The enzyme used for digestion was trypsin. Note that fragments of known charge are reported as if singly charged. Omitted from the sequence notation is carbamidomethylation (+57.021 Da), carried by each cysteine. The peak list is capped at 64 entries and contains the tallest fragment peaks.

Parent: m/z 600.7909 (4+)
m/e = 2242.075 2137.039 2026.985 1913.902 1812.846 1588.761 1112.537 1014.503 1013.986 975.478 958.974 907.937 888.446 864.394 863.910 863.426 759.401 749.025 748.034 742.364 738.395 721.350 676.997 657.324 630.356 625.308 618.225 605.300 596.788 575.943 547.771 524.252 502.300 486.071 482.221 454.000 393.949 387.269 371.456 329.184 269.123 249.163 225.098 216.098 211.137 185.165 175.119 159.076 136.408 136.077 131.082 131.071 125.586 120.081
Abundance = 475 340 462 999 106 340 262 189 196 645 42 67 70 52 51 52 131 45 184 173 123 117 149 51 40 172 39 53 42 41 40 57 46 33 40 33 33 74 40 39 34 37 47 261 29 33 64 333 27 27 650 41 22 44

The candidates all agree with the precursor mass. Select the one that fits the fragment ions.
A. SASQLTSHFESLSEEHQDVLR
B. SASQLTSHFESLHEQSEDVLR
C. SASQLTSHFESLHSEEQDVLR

SASQLTSHFESLHSEEQDVLR, choice C. Looking at matched b and y ions, we get 16 for A, 16 for B and 19 for C.

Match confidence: 0.99
Interpreted peaks:
y1: 175.119
y3: 387.269
y4: 502.300
y5: 630.356
y6: 759.401
y7: 888.446
y8: 975.478
y9: 1112.537
y12^2: 721.350
y13: 1588.761
y14^2: 863.426
y14^3: 575.943
y15: 1812.846
y16: 1913.902
y17: 2026.985
y17^2: 1013.986
y19: 2242.075
y19^3: 748.034
b2: 159.076
y6-NH3: 742.364
y9-H2O^2: 547.771
y18-H2O: 2137.039
b7-H2O: 657.324
a2: 131.082
internal SQ: 216.098
internal SH: 225.098
internal SQL: 329.184
immonium F: 120.081